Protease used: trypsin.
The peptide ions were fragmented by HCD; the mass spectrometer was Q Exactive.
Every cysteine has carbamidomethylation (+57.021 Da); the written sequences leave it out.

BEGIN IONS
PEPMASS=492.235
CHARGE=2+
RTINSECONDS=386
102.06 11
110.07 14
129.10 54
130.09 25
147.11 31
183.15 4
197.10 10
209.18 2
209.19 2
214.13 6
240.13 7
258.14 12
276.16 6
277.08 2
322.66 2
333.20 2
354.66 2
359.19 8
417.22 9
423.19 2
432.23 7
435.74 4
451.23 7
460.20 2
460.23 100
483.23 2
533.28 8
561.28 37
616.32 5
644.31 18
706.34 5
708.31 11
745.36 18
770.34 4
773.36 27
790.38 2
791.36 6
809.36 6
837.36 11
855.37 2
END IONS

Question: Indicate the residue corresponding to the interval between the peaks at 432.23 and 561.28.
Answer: Gap: 129.05 | Match: glutamate (E) | Residue mass: 129.04

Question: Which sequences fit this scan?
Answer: GRFAEM[Oxidation]EK (99%)

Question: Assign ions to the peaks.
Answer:
ion	m/z
precursor-CH4SO(2+)	460.23
y1-H2O	129.10
b5	561.28
y1	147.11
b7-CH4SO	773.36
y1-NH3	130.09
b6-CH4SO	644.31
y2-H2O	258.14
Imm-E	102.06
b6	708.31
b7	837.36
b2-NH3	197.10
a5	533.28
y3-CH4SO	359.19
b4	432.23
y2	276.16
a7	809.36
b2	214.13
y6-CH4SO	706.34
y6	770.34
precursor-H2O(2+)	483.23
a3	333.20
y3	423.19
b6(2+)	354.66

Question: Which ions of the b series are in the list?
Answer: b2, b4, b5, b6 and b7.